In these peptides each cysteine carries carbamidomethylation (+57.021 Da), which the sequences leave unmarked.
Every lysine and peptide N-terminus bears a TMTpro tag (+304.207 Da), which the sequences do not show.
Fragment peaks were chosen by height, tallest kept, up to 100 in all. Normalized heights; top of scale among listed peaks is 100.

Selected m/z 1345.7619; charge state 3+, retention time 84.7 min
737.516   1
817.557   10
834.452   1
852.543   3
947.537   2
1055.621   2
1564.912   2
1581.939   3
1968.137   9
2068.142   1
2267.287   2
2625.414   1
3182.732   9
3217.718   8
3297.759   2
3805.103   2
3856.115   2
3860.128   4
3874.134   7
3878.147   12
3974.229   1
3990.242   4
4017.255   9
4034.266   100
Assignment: KDGSASGTTLLEALDCILPPTRPTDKPLR [tentative, 60%]
Fragment matches: y4 = 817.557 | y11 = 1581.939 | y14 +CIL = 1968.137 | y17 +ALD = 2267.287 | b1 +K = 737.516 | b2 +D = 852.543 | b15 = 2068.142 | y11-NH3 = 1564.912

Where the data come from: The sample originates from Rattus norvegicus. Sample details: material: hippocampus; time: young adult (8 weeks old at start); tmt mix: ethanol gavage and water gavage rats; fraction: 16. Protein digestion was performed with trypsin. The instrument in this experiment was Q Exactive HF.